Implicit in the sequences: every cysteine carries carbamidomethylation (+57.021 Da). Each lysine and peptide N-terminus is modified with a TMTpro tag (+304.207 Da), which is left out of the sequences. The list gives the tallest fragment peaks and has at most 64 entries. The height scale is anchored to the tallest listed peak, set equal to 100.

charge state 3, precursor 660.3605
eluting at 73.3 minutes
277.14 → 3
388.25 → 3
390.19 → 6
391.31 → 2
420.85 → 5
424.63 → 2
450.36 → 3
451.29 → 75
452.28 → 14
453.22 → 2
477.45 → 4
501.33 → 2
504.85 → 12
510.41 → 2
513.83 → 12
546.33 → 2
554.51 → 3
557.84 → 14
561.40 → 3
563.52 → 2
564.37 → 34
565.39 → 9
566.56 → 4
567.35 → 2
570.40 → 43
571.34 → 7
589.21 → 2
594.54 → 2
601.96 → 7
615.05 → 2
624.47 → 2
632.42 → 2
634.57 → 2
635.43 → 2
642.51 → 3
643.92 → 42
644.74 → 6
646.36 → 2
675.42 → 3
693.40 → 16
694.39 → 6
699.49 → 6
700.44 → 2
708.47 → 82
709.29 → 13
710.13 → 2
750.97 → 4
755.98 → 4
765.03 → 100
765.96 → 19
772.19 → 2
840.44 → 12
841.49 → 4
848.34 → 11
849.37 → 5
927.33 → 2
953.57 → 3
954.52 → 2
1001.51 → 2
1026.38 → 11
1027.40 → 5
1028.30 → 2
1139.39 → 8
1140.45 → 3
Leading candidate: DM[Oxidation]DSGTVLFEIK - high
PTMs: oxidation on M2
Calculated monoisotopic mass: 1978.0578 Da
Explained intensity: 75%
Cleavages seen: 6 of 11
From protein: Protein unc-119 homolog A (UNC119, Q13432)
Protein positions: 95-106
Precursor neutral mass: 1978.060 Da
Order not shown by the fragments: D1-T6
Peak assignments:
  420.85 y4^2
  451.29 y1
  452.28 y1+i
  504.85 b7-H2O^2
  513.83 b7^2
  546.33 y2-H2O
  564.37 y2
  565.39 y2+i
  570.40 b8^2
  643.92 b9^2
  675.42 y3-H2O
  693.40 y3
  694.39 y3+i
  708.47 b10^2
  765.03 b11^2
  840.44 y4
  841.49 y4+i
  927.33 b6
  953.57 y5
  954.52 y5+i
  1026.38 b7
  1027.40 b7+i
  1139.39 b8
  1140.45 b8+i

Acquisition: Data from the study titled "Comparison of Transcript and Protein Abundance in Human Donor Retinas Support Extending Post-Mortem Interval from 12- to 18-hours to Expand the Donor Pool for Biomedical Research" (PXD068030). Material from Homo sapiens was analysed. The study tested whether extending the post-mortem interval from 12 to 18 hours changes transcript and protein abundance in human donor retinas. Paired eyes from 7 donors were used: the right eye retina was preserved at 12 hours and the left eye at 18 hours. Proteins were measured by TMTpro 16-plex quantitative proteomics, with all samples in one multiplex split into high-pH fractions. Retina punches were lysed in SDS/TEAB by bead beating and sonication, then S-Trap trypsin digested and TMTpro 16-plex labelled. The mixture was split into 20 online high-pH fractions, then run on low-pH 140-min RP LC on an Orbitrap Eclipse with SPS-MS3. The sample: material: retina (macular punch inferior to fovea); mixed in multiplex: post-mortem interval 12 h and 18 h, 7 donors; fraction: high pH fraction 25% acetonitrile. Digestion of the proteins employed trypsin. Fragment spectra were generated by CID and measured on Orbitrap Eclipse. Fragment tolerance: 0.5 m/z.